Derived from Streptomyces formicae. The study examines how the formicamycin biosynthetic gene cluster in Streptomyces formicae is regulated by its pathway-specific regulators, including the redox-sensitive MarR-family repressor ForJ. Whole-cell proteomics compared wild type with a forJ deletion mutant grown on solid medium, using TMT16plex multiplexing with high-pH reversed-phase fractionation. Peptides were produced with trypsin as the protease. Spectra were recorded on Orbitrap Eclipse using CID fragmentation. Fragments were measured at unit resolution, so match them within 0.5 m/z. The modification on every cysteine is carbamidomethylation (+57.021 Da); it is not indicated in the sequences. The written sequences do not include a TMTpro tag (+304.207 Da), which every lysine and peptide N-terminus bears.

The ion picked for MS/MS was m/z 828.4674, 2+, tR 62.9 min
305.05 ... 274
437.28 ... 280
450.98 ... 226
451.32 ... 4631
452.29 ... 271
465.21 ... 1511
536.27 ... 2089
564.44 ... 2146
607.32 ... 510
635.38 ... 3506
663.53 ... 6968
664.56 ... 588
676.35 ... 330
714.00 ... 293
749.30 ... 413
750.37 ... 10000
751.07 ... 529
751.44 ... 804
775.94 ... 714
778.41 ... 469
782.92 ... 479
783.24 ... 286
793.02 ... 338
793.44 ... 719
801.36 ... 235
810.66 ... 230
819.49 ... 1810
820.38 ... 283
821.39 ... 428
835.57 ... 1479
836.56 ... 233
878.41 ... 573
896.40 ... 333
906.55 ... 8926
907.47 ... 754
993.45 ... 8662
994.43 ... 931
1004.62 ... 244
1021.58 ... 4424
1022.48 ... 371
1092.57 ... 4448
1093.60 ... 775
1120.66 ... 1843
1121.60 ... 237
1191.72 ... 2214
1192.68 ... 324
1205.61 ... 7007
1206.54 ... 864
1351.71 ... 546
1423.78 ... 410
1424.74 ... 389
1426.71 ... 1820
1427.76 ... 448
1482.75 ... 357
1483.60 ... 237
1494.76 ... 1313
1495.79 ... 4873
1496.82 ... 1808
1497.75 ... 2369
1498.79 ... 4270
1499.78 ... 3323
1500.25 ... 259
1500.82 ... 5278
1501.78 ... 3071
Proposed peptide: CAVDAGDVIK (confident, 99%)
PTMs: only the fixed ones
Monoisotopic mass: 1654.9209 Da
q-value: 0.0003
Species: Streptomyces formicae
Precursor neutral mass: 1654.920 Da
Order taken from the database: none
Peaks accounted for:
451.32 y1+
564.44 y2+
663.53 y3+
778.41 y4+
835.57 y5+
906.55 y6+
1021.58 y7+
1120.66 y8+
1191.72 y9+
465.21 b1+
536.27 b2+
635.38 b3+
750.37 b4+
821.39 b5+
878.41 b6+
993.45 b7+
1092.57 b8+
1205.61 b9+
1004.62 y7-NH3+
437.28 a1+
607.32 a3+
793.44 a5+
819.49 precursor-H2O++
452.29 y1+ 13C
664.56 y3+ 13C
836.56 y5+ 13C
907.47 y6+ 13C
994.43 b7+ 13C
1022.48 y7+ 13C
1093.60 b8+ 13C
1121.60 y8+ 13C
1192.68 y9+ 13C
1206.54 b9+ 13C